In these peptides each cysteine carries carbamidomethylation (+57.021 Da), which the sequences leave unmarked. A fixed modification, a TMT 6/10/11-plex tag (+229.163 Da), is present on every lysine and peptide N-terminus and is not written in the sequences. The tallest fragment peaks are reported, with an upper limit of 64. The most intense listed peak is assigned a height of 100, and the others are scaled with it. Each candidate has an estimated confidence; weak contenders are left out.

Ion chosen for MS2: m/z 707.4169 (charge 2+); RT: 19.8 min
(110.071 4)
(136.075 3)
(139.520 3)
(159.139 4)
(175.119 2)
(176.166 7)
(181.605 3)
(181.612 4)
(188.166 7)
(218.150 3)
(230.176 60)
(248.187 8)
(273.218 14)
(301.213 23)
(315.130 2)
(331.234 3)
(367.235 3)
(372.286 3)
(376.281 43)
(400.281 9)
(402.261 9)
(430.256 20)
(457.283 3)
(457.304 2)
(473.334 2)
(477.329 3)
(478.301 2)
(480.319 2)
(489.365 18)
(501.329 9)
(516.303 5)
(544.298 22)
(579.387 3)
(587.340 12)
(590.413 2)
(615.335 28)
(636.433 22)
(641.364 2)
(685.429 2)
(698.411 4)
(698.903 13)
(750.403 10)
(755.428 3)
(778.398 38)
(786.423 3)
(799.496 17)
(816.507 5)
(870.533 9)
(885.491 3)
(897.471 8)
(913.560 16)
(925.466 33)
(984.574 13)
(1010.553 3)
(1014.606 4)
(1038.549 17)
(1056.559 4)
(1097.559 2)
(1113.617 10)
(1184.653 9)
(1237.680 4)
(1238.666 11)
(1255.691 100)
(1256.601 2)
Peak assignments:
y1 +K 376.281
y2 +I 489.365
y3 +F 636.433
y4 +Y 799.496
y5 +A 870.533
y6 +N 984.574
y7 +E 1113.617
b1 +A 301.213
b2 +E 430.256
b3 +N 544.298
b4 +A 615.335
b5 +Y 778.398
b6 +F 925.466
b7 +I 1038.549
a1 273.218
a2 402.261
a3 516.303
a4 587.340
a5 750.403
a6 897.471
a7 1010.553
precursor-H2O^2 698.411
precursor-NH3^2 698.903
internal ENA 315.130
Y immonium 136.075
Ranking: {"AENAYFIK": 0.99}
PTMs: only the fixed ones
Molecular formula: C61[13C]8H106N12[15N]2O17
Calculated monoisotopic mass: 1412.8069 Da
Precursor error: +8.7 ppm
Explained intensity: 55%
Cleavages seen: 7 of 7
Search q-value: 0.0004
Cleavage: one end was not made by the enzyme
Residues whose order the peaks leave open: none

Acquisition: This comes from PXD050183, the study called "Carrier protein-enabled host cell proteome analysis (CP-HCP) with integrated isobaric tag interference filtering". The sample was prepared from Escherichia coli. The study tests how a high-abundance recombinant protein (BSA) interferes with quantification of E. coli host cell proteins in TMT-multiplexed carrier-proteome experiments. It compares MS2 and MS3 (SPS with real-time search) acquisition methods and introduces an interference detection channel to flag co-isolation and co-fragmentation. Conditions of this sample: strain: DH5-alpha; material: cell lysate digest; medium: LB broth. The sample was digested using trypsin. Fragment spectra were generated by HCD and measured on Orbitrap Fusion.